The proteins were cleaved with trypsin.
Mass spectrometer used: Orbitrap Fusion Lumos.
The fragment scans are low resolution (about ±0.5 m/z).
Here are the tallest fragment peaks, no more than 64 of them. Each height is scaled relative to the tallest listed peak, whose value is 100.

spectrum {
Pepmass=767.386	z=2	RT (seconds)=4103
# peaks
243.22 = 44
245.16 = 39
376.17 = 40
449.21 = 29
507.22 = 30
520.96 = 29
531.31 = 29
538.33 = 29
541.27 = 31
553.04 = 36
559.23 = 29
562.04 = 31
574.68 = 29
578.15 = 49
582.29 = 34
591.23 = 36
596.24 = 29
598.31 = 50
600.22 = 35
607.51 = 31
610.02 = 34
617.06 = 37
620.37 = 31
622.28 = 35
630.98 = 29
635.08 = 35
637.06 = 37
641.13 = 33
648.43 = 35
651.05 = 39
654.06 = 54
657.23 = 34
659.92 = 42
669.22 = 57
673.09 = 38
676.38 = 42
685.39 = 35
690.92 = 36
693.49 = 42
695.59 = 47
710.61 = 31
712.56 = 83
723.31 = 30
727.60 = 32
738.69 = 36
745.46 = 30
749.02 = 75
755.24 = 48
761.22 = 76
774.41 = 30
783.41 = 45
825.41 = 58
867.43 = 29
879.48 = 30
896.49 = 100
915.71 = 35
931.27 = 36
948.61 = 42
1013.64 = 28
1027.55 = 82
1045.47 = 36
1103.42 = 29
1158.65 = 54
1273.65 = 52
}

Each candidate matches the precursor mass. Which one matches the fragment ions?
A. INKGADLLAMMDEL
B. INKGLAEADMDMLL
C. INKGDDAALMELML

Option A, INKGADLLAMMDEL. b and y ions with a match: 12 for A, 6 for B and 5 for C.

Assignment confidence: very strong, 99%
Peaks accounted for: 376.17 [y3]; 507.22 [y4]; 654.06 [y12++]; 825.41 [b8]; 896.49 [b9]; 1027.55 [b10]; 1158.65 [b11]; 1273.65 [b12]; 1103.42 [y10-H2O]; 582.29 [b6-NH3]; 879.48 [b9-NH3]